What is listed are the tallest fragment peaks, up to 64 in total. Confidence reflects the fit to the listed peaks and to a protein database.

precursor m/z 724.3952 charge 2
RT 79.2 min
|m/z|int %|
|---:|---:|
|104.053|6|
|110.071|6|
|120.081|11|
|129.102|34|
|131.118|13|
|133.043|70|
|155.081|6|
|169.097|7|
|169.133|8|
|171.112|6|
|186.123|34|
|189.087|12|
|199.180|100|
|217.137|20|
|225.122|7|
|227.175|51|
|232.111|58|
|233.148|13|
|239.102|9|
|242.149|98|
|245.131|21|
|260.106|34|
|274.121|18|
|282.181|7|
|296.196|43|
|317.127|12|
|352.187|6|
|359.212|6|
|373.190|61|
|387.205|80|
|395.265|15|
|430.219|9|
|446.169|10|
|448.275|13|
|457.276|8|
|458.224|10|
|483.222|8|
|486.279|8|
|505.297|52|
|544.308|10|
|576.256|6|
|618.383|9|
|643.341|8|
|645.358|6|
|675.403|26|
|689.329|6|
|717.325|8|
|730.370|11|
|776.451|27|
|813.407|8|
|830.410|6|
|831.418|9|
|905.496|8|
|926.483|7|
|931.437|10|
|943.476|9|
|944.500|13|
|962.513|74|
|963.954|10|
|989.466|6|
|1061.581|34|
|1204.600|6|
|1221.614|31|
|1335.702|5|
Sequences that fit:
1) ILC[+57.0215]VGETGLGKSTL (confidence 0.50)
2) ILC[+57.0215]VGETGIGKSTL (confidence 0.50)
Precursor neutral mass: 1446.776 Da
Explained peaks, assuming the first:
  233.148 y2
  448.275 y4
  505.297 y5
  618.383 y6
  675.403 y7
  776.451 y8
  905.496 y9
  962.513 y10
  1061.581 y11
  1221.614 y12
  227.175 b2
  387.205 b3
  486.279 b4
  830.410 b8
  944.500 y10-H2O
  199.180 a2
  359.212 a3
  171.112 int GL
  186.123 int GK
  189.087 int ST
  232.111 int C[+57.0215]V-CO
  260.106 int C[+57.0215]V
  274.121 int LC[+57.0215]
  317.127 int C[+57.0215]VG
  373.190 int LC[+57.0215]V
  446.169 int C[+57.0215]VGE
  133.043 imm. C(cam)

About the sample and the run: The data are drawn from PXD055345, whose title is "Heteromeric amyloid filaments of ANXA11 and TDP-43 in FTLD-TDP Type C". Sampled organism(s): Homo sapiens. The sample: material: prefrontal cortex, sarkosyl-insoluble filament extract; clinical group: FTLD-TDP type C; extract: sarkosyl-insoluble, chymotrypsin digest; fraction: 4. Proteins were cut into peptides with chymotrypsin. Setup: Q Exactive Plus, HCD.